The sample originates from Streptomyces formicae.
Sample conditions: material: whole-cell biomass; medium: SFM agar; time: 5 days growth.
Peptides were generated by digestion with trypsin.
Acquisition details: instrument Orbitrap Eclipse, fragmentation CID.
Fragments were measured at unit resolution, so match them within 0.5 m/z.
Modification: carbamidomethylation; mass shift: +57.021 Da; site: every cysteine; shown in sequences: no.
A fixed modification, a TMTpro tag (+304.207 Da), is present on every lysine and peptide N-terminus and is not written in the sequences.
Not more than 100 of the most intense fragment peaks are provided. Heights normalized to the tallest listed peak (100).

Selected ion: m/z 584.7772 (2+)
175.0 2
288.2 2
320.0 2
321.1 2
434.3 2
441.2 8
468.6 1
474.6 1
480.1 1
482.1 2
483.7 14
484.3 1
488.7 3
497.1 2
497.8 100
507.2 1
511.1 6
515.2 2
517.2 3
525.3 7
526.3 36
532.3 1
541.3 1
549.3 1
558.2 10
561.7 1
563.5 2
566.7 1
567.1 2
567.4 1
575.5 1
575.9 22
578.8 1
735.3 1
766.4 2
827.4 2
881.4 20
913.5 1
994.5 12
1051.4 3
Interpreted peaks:
175.0,y2 +GV
288.2,y3 +I
434.3,b1 +E
549.3,b2 +D
766.4,b4 +GC
881.4,b5 +D
994.5,b6 +I
1051.4,b7 +G
575.9,p-H2O 2+
Suggested sequence: EDGCDIGV
Confidence: 99%
Not ruled out: n/a
Formula: C41[13C]7H78N10[15N]2O19S; Precursor mass error: -0.3 ppm; Share of listed intensity explained: 23%; Backbone bonds with an ion: 6 of 7; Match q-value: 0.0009